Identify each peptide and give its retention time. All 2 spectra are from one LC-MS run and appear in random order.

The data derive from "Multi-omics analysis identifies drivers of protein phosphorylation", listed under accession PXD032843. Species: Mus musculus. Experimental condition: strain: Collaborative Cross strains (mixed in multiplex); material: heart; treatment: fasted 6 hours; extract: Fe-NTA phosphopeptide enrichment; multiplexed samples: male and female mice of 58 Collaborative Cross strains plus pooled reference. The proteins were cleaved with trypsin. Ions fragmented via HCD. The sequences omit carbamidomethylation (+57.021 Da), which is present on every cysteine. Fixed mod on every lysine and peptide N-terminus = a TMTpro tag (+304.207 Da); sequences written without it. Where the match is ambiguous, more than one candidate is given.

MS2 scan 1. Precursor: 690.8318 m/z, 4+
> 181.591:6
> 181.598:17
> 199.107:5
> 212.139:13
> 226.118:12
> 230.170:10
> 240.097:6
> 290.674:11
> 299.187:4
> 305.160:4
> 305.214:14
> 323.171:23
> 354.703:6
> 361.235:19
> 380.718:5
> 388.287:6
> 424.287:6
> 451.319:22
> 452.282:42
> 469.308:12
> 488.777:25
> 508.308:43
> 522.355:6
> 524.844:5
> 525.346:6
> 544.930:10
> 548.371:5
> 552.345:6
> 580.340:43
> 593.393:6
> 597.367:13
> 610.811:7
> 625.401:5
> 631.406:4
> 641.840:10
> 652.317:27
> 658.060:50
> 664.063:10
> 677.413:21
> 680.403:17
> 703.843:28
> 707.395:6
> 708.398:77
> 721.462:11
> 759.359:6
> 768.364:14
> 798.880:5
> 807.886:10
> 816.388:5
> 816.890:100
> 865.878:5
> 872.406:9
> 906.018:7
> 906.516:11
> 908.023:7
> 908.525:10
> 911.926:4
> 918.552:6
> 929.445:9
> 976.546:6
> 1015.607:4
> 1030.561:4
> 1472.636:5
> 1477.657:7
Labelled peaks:
* 451.319 = y1 +K
* 721.462 = y4 +GGR
* 361.235 = y4^2
* 865.878 = y13^2
* 452.282 = b1 +F
* 580.340 = b2 +Q
* 708.398 = b3 +Q
* 1030.561 = b6 +PPQ
* 976.546 = y7-H3PO4
* 488.777 = y7-H3PO4^2
* 610.811 = y9-H3PO4^2
* 703.843 = y11-H3PO4^2
* 768.364 = y12-H3PO4^2
* 816.890 = y13-H3PO4^2
* 929.445 = y15-H3PO4^2
* 424.287 = a1
* 552.345 = a2
* 680.403 = a3
* 226.118 = QP internal
* 323.171 = QPP internal
* 305.214 = intact tag
Shortlist:
* FQQPPQPEGEEDAS(+79.97)DGGRK: 0.99
RT: 41.1 min

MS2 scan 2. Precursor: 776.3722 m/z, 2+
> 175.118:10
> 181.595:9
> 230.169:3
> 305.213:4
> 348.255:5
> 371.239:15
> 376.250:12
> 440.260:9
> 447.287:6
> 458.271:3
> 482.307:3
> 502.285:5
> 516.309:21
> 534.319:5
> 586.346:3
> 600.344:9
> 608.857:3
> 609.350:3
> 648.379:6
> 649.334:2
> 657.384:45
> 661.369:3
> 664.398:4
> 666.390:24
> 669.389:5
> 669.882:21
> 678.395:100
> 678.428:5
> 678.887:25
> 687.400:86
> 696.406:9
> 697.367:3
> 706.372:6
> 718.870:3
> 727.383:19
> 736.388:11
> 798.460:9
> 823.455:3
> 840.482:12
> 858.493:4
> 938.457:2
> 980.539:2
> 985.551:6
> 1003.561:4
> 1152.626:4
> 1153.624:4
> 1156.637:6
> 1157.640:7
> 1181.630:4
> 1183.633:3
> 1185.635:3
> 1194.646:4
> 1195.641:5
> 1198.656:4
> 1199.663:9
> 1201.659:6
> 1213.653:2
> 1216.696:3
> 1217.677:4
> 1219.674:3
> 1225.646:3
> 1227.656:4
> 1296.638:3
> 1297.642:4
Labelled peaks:
* 175.118 = y1 +R
* 371.239 = y3 +PV
* 938.457 = y7
* 376.250 = b1 +A
* 447.287 = b2 +A
* 440.260 = y4-H3PO4
* 840.482 = y7-H3PO4
* 516.309 = b3-H3PO4
* 348.255 = a1
* 727.383 = p-H3PO4^2
* 305.213 = intact tag
Shortlist:
* AAS(+79.97)PFRS(+79.97)PVR: 0.99
RT: 34.4 min